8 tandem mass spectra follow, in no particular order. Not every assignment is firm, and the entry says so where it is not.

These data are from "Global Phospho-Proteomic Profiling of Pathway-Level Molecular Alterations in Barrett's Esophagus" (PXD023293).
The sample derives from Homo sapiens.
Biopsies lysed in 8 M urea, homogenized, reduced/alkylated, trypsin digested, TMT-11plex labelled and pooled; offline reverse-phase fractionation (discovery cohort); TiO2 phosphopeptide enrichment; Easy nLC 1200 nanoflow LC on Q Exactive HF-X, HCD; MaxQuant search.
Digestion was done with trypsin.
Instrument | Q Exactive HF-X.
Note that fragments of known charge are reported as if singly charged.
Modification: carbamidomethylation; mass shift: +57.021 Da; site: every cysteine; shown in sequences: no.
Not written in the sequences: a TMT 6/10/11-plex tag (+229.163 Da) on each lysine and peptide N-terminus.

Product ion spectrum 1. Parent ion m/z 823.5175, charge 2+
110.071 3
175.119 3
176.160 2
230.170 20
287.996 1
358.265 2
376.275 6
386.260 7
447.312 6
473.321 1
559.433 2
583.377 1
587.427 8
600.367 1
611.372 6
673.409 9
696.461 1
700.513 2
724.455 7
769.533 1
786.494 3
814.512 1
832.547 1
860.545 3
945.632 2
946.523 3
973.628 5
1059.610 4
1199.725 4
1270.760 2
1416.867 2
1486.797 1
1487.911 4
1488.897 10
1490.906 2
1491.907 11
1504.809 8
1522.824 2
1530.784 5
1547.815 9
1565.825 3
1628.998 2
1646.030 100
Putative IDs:
  KICLPEAK [0.99]
Precursor mass error: -0.1 ppm; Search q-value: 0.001; Neutral mass: 1645.020 Da
Assignments: 230.17 [intact tag], 358.27 [y1-H2O], 376.28 [y1], 447.31 [y2], 559.43 [a1], 587.43 [b1], 600.37 [b6^2], 673.41 [y4], 700.51 [b2], 786.49 [y5], 814.51 [p-H2O^2], 832.55 [a3], 860.55 [b3], 945.63 [a4], 946.52 [y6], 973.63 [b4], 1059.61 [y7], 1199.73 [b6], 1270.76 [b7], 1646.03 [p]

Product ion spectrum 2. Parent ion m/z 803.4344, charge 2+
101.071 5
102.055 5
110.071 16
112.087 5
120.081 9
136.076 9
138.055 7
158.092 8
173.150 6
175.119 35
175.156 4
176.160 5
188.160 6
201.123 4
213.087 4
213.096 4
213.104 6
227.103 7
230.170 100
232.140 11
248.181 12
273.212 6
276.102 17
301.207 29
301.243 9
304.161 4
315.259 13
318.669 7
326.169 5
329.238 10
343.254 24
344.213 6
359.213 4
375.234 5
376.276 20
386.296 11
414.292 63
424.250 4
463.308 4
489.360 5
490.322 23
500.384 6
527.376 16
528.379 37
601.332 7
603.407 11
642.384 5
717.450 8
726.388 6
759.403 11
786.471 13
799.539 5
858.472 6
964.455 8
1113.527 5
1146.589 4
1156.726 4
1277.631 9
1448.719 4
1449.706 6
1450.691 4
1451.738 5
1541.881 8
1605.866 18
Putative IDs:
  VMGNQVFPEVTR [0.99]
Precursor mass error: -0.3 ppm; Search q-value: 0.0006; Neutral mass: 1604.854 Da
Assignments: 101.07 [imm. Q], 102.06 [imm. E], 112.09 [imm. R-NH3], 120.08 [imm. F], 158.09 [y1-NH3], 175.12 [y1], 230.17 [intact tag], 301.24 [a1], 329.24 [b1], 375.23 [y3], 601.33 [y5], 759.40 [b5], 858.47 [b6], 1146.59 [y10], 1277.63 [y11], 1605.87 [p]

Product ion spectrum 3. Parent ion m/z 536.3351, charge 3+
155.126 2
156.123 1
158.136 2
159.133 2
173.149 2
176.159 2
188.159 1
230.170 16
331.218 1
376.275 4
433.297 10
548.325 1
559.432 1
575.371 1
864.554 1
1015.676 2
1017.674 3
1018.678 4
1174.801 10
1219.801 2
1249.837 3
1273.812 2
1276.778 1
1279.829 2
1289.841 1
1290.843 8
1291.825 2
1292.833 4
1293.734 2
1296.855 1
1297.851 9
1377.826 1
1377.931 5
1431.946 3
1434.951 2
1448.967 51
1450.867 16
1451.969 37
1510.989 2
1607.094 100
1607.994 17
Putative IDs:
  TMQAVNKK [0.90]
Precursor mass error: -0.6 ppm; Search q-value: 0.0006; Neutral mass: 1605.983 Da
Assignments: 230.17 [intact tag], 331.22 [b1], 376.28 [y1], 1017.67 [y5], 1276.78 [y7]

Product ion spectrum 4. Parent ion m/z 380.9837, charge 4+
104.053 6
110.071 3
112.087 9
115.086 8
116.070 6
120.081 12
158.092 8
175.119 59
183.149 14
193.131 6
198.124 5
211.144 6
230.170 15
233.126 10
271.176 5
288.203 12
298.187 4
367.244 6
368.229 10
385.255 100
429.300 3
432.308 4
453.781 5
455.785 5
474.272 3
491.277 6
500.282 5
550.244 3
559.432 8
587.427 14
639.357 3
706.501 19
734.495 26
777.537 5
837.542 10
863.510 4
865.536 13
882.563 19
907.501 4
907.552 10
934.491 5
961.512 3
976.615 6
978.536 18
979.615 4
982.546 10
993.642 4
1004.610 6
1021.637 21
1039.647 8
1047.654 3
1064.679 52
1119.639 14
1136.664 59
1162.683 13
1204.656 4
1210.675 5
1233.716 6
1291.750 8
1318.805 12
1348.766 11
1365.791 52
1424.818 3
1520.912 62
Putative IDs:
  KFMRDPIR [0.99]
Precursor mass error: -0.4 ppm; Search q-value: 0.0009; Neutral mass: 1519.906 Da
Assignments: 104.05 [imm. M], 112.09 [imm. R-NH3], 120.08 [imm. F], 158.09 [y1-NH3], 175.12 [y1], 183.15 [PI-CO internal], 193.13 [y3^2], 211.14 [PI internal], 230.17 [intact tag], 271.18 [y2-NH3], 288.20 [y2], 367.24 [y3-H2O], 368.23 [y3-NH3], 385.26 [y3], 500.28 [y4], 550.24 [FMRD internal], 559.43 [a1], 587.43 [b1], 639.36 [y5-NH3], 706.50 [a2], 734.50 [b2], 837.54 [a3], 865.54 [b3], 934.49 [y7], 993.64 [a4], 1004.61 [b4-NH3], 1021.64 [b4], 1119.64 [b5-NH3], 1136.66 [b5], 1233.72 [b6], 1520.91 [p]

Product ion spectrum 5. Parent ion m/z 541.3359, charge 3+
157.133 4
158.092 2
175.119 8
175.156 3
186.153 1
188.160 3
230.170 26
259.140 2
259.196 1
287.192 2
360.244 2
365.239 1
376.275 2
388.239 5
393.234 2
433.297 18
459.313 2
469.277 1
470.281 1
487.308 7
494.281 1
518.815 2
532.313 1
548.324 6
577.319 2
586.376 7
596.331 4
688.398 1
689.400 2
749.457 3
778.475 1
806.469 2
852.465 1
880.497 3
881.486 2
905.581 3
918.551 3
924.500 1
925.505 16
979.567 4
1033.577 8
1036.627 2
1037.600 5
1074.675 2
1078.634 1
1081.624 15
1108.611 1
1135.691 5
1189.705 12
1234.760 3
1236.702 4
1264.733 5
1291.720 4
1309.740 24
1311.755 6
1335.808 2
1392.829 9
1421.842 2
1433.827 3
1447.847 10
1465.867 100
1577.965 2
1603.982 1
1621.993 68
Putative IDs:
  GTVVMKDGK [0.99]
Precursor mass error: +1.1 ppm; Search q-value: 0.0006; Neutral mass: 1620.986 Da
Assignments: 230.17 [intact tag], 259.20 [a1], 287.19 [b1], 360.24 [a2], 376.28 [y1], 388.24 [b2], 433.30 [y2], 459.31 [a3], 487.31 [b3], 518.82 [y5^2], 548.32 [y3], 586.38 [b4], 905.58 [y4], 1036.63 [y5], 1074.68 [b6], 1135.69 [y6], 1189.71 [b7], 1234.76 [y7], 1335.81 [y8], 1621.99 [p]

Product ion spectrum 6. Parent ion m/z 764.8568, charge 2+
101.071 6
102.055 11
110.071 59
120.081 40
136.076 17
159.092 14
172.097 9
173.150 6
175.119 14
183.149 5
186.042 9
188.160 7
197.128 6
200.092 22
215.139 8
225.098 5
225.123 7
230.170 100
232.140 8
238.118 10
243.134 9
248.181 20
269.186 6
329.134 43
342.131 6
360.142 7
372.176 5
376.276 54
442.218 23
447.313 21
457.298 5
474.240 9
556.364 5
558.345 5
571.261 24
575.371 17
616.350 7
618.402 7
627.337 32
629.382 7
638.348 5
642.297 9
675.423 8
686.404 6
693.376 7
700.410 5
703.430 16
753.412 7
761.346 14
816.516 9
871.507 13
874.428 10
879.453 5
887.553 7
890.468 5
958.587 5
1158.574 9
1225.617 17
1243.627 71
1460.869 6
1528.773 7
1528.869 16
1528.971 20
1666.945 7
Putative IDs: no confident match
Neutral mass: 1527.699 Da

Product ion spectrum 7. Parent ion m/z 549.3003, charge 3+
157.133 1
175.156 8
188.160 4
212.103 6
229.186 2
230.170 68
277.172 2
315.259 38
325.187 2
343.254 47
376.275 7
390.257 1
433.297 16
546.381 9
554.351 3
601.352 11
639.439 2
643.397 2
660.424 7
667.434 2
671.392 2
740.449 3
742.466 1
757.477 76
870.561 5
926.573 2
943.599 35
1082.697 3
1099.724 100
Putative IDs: no confident match
Neutral mass: 1644.879 Da

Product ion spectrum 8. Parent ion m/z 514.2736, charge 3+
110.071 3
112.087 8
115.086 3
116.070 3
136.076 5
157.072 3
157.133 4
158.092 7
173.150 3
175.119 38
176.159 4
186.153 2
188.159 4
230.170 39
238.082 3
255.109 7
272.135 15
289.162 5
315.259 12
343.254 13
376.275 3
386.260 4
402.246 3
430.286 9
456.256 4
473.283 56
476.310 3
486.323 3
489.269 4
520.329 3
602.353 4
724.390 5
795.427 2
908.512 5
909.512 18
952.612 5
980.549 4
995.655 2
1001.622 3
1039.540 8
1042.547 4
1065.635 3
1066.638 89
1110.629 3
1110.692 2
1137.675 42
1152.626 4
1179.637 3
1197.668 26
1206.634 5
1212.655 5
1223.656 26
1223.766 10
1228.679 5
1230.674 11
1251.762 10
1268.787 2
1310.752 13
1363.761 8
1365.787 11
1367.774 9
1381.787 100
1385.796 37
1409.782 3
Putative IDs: unassigned
Neutral mass: 1539.799 Da